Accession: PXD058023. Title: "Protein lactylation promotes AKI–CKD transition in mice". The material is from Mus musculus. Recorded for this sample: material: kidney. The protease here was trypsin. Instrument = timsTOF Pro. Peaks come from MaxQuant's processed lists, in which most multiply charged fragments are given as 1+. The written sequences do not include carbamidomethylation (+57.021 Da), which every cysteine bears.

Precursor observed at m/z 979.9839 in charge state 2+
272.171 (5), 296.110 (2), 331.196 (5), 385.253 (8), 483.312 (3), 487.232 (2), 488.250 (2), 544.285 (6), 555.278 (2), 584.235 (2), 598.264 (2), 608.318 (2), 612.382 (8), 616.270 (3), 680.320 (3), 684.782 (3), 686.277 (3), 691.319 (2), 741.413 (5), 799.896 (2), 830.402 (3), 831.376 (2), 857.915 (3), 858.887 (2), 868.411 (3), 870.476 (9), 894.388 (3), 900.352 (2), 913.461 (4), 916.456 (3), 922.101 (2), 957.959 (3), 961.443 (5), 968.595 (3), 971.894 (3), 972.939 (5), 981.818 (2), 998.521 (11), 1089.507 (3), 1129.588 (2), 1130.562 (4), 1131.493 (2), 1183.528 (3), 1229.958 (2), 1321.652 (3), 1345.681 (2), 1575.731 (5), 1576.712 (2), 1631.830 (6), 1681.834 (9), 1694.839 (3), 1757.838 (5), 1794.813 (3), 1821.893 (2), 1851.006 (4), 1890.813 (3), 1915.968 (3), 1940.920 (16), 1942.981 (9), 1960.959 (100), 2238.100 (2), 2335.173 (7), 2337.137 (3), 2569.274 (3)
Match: ADAAWTK[+86.0368]MQEENIIPR - fairly high
Modifications: hydroxyisobutyrylation on K7 | Molecular formula: C85H135N23O28S | Error: -1.8 ppm | Cleavages seen: 8 of 15 | From protein: Leucine-rich PPR motif-containing protein, mitochondrial (Lrpprc, Q6PB66) | Species: Mus musculus
Fragment annotation:
272.171 5 y2
296.110 2 unknown
331.196 5 unknown
385.253 8 y3
483.312 3 unknown
487.232 2 unknown
488.250 2 unknown
544.285 6 unknown
555.278 2 unknown
584.235 2 unknown
598.264 2 b6-18
608.318 2 unknown
612.382 8 y5
616.270 3 b6
680.320 3 unknown
684.782 3 unknown
686.277 3 unknown
691.319 2 unknown
741.413 5 y6
799.896 2 unknown
830.402 3 b7
831.376 2 unknown
857.915 3 unknown
858.887 2 unknown
868.411 3 unknown
870.476 9 y7
894.388 3 unknown
900.352 2 unknown
913.461 4 unknown
916.456 3 unknown
922.101 2 unknown
957.959 3 unknown
961.443 5 b8
968.595 3 unknown
971.894 3 unknown
972.939 5 unknown
981.818 2 unknown
998.521 11 y8
1089.507 3 b9
1129.588 2 y9
1130.562 4 unknown
1131.493 2 unknown
1183.528 3 unknown
1229.958 2 unknown
1321.652 3 unknown
1345.681 2 unknown
1575.731 5 unknown
1576.712 2 unknown
1631.830 6 unknown
1681.834 9 unknown
1694.839 3 unknown
1757.838 5 unknown
1794.813 3 unknown
1821.893 2 unknown
1851.006 4 unknown
1890.813 3 unknown
1915.968 3 unknown
1940.920 16 unknown
1942.981 9 unknown
1960.959 100 unknown
2238.100 2 unknown
2335.173 7 unknown
2337.137 3 unknown
2569.274 3 unknown